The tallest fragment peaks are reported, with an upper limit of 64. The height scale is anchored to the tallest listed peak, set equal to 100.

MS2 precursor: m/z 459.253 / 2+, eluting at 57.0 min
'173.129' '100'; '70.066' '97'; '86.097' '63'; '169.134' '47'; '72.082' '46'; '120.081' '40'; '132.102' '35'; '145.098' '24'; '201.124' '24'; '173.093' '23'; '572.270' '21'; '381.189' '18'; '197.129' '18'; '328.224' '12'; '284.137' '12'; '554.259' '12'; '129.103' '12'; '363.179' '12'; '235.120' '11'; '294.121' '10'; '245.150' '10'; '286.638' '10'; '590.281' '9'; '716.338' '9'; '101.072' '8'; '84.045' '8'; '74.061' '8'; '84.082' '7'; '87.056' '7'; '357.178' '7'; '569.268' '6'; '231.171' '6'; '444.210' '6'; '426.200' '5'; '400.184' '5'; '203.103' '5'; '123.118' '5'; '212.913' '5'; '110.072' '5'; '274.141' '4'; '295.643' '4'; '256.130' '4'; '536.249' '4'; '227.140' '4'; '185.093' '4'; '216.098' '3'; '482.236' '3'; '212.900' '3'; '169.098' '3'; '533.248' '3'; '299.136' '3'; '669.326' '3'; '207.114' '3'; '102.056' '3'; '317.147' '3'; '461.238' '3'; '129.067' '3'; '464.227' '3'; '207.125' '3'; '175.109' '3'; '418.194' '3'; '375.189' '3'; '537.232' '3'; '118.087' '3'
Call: TATTSQPVL - secure
Elemental formula: C39H68N10O15; Calculated monoisotopic mass: 916.4866 Da; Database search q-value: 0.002; Source protein: Active breakpoint cluster region-related protein (ABR, Q12979); Species: Homo sapiens; Observed mass: 916.491 Da; Order taken from the database: T1-A2, S5-Q6
Annotation: 70.07 = immonium P, 72.08 = immonium V, 74.06 = a1, 84.05 = immonium Q-NH3, 86.10 = immonium L/I, 101.07 = immonium Q, 132.10 = y1, 145.10 = a2, 169.13 = internal PV-CO, 173.09 = b2, 175.11 = internal TT-CO, 185.09 = internal TT-H2O, 197.13 = internal PV, 203.10 = internal TT, 216.10 = internal SQ, 231.17 = y2, 256.13 = b3-H2O, 274.14 = b3, 299.14 = internal TSQ-H2O, 317.15 = internal TSQ, 328.22 = y3, 357.18 = b4-H2O, 375.19 = b4, 418.19 = internal TTSQ, 444.21 = b5-H2O, 572.27 = b6-H2O, 590.28 = b6, 669.33 = b7-H2O

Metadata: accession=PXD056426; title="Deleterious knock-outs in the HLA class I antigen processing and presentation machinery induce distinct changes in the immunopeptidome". The analysed material came from Homo sapiens. The sample: strain: HAP1; material: cultured cells; extract: HLA class I immunopeptides (W6/32 immunoprecipitation). A protease was not used on the sample before the peptides were measured. Fragmentation: HCD; instrument: Q Exactive HF.